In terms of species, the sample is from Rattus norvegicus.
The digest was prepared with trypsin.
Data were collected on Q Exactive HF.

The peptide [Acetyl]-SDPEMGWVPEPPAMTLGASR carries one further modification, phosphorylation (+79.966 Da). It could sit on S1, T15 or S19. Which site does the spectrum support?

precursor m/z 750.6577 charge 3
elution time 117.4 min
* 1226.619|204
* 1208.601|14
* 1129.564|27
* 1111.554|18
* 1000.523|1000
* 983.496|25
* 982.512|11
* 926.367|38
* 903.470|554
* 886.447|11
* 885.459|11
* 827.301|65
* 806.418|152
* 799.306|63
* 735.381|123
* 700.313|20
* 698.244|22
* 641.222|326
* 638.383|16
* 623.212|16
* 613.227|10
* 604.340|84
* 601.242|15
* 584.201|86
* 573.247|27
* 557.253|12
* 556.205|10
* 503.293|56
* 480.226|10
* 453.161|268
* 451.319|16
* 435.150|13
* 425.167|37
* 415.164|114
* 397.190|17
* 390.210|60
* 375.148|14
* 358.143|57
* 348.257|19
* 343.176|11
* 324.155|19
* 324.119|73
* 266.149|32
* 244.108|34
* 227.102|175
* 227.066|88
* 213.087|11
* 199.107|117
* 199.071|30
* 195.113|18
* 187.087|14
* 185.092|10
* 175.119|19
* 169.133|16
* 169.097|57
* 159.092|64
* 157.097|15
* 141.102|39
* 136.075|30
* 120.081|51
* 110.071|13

The site is S1, and the peptide is written [Acetyl]-S[Phospho]DPEMGWVPEPPAMTLGASR. The ion evidence from y9 at 903.470, y10 at 1000.523 and y12 at 1226.619 matches a modified S1 and not a modification on T15. For y9 at 903.470, y10 at 1000.523 and y12 at 1226.619, S1 gives a match and placement on S19 gives none.

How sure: very high
Peaks accounted for:
y1: 175.119
y4: 390.210
y5: 503.293
y6: 604.340
y7: 735.381
y8: 806.418
y9: 903.470
y10: 1000.523
y11: 1129.564
y12: 1226.619
y9-H2O: 885.459
y9-NH3: 886.447
y10-H2O: 982.512
y10-NH3: 983.496
y11-H2O: 1111.554
y12-H2O: 1208.601
b2-H3PO4: 227.066
b3-H3PO4: 324.119
b4-H3PO4: 453.161
b5-H3PO4: 584.201
b6-H3PO4: 641.222
b7-H3PO4: 827.301
b8-H3PO4: 926.367
PA-CO internal: 141.102
PA internal: 169.097
DP-CO internal: 185.092
PP internal: 195.113
PE-CO internal: 199.107
DP internal: 213.087
PE internal: 227.102
GW internal: 244.108
PPA internal: 266.149
PEP internal: 324.155
GWV internal: 343.176
PEM internal: 358.143
MGW internal: 375.148
PPAM internal: 397.190
PEMG internal: 415.164
PEMGW internal: 601.242
PEMGWV internal: 700.313
imm. W: 159.092